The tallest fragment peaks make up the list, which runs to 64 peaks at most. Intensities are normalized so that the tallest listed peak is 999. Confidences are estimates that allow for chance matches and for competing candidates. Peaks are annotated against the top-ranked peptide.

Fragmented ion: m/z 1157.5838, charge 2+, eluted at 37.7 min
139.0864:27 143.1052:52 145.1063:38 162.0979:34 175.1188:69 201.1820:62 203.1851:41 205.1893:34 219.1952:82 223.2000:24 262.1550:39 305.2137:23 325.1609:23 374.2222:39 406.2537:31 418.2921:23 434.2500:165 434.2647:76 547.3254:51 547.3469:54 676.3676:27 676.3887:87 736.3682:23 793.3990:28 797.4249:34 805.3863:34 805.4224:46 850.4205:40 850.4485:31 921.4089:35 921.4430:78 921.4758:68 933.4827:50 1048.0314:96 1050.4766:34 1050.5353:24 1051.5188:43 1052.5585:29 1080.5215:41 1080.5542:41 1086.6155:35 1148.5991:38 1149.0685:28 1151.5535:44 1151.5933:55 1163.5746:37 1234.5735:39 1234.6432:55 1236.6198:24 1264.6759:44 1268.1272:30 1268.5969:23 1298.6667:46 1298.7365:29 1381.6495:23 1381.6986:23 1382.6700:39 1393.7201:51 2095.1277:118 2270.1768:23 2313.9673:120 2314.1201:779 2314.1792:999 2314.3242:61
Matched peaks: y1 175.12 | intact tag 305.21 | a1 406.25 | b1 434.25 | b2 547.35 | b3 676.39 | y7 736.37 | y8 793.40 | b4 805.42 | y9 850.42 | y10 921.44 | b5 933.48 | y11 1050.48 | a6 1052.56 | b6 1080.55 | p-H2O²⁺ 1148.60 | p-NH3²⁺ 1149.07 | b7 1151.59 | y12 1163.57 | b8 1264.68 | y14 1381.70 | b9 1393.72 | p 2314.18
Candidate sequences:
#1 (itraq8)-ELEEQFALEAGGYQAGAAR (confidence 99%)
Chemical formula: C94[13C]7H156N27[15N]O34
Intensity explained: 45%
Backbone bonds with an ion: 13 of 18
Protein's organism: Felis catus
Neutral mass: 2313.153 Da

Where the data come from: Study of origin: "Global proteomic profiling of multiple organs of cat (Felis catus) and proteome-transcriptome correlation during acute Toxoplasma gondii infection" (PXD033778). This sample is of Felis catus origin. Enzyme used for proteolysis: trypsin. Instrument: TripleTOF 5600.